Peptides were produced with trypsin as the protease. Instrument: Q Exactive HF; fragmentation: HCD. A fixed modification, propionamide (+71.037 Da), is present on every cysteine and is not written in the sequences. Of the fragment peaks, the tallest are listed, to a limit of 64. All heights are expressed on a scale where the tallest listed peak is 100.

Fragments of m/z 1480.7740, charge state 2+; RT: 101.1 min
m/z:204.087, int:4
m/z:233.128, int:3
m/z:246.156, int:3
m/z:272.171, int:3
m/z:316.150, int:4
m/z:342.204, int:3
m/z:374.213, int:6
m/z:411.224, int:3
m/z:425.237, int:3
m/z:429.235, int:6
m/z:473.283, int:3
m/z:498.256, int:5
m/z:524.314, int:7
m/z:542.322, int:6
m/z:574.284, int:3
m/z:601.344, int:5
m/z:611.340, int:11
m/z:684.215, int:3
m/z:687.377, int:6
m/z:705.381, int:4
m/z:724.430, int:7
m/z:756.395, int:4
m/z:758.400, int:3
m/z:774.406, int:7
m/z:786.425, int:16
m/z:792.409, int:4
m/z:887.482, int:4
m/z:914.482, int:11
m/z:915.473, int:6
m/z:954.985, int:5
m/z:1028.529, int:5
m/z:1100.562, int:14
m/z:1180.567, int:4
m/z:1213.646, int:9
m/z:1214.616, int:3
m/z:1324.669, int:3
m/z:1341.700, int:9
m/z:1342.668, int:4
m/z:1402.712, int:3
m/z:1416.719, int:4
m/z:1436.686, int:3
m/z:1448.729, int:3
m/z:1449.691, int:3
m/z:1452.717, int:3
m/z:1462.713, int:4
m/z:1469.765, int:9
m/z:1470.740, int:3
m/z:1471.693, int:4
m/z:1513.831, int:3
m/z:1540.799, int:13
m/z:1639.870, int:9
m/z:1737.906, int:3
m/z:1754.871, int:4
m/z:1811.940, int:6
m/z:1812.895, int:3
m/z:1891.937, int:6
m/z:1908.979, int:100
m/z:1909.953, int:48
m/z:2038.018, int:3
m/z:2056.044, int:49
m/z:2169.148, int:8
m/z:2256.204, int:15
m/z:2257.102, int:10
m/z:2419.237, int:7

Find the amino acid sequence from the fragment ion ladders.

The precursor at m/z 1480.7740, charge 2+, has a neutral mass of 2959.533 Da.

The y ladder begins at 19.018 (water plus a proton) and is read from the C-terminus:
y2 246.156: +227.138 = maybe A + R, or L/I + N, or Q + V; order not shown
y3 374.213: +128.057 = Q
y4 473.283: +99.070 = V
y5 601.344: +128.061 = Q
y7 786.425: +185.081 = maybe A + N, or G + Q; order not shown
y8 914.482: +128.057 = Q
y9 1100.562: +186.080 = W
y10 1213.646: +113.084 = L/I
y11 1341.700: +128.054 = Q
y12 1469.765: +128.065 = Q
y13 1540.799: +71.034 = A
y14 1639.870: +99.071 = V
y 1908.979: +269.109 = residues left unassigned
y 2056.044: +147.065 = F
y 2419.237: +363.193 = residues left unassigned
Step from the last y ion to MH+: 541.30 = residues left unassigned

The b-ion series, read from the N-terminus, with a start of 1.007 (one proton):
b 316.150: +315.143 = residues left unassigned
b 429.235: +113.085 = L/I
b 542.322: +113.087 = L/I
b 705.381: +163.059 = Y
b 792.409: +87.028 = S

b 792.409 plus y 2056.044 differs from the neutral mass plus two protons by 113.09 = L/I

So far the sequence reads [gap 315.143]LLYSLF[gap 269.109]VAQQLWQ[gap 185.081]QVQ[gap 227.138], with masses in place of the unread parts. Read L as L or I.

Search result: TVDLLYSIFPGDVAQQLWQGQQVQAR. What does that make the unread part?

315.143: TVD, 315.143 by calculation
269.109: PGD, 269.101 by calculation
185.081: GQ, 185.080 by calculation
227.138: AR, 227.138 by calculation
Total: 2959.519 Da calculated, 2959.533 Da from the precursor.

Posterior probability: 0.99
Interpreted peaks: 246.156 [y2 +AR]; 374.213 [y3 +Q]; 473.283 [y4 +V]; 601.344 [y5 +Q]; 786.425 [y7 +GQ]; 914.482 [y8 +Q]; 1100.562 [y9 +W]; 1213.646 [y10 +L]; 1341.700 [y11 +Q]; 1469.765 [y12 +Q]; 1540.799 [y13 +A]; 1639.870 [y14 +V]; 1754.871 [y15 +D]; 1811.940 [y16 +G]; 1908.979 [y17 +P]; 954.985 [y17++]; 2056.044 [y18 +F]; 1028.529 [y18++]; 2169.148 [y19 +I]; 2419.237 [y21 +YS]; 316.150 [b3 +TVD]; 429.235 [b4 +L]; 542.322 [b5 +L]; 705.381 [b6 +Y]; 792.409 [b7 +S]; 1324.669 [y11-NH3]; 1452.717 [y12-NH3]; 1891.937 [y17-NH3]; 2038.018 [y18-H2O]; 411.224 [b4-H2O]; 524.314 [b5-H2O]; 687.377 [b6-H2O]; 774.406 [b7-H2O]; 887.482 [b8-H2O]; 1402.712 [b13-H2O]; 342.204 [DLL internal]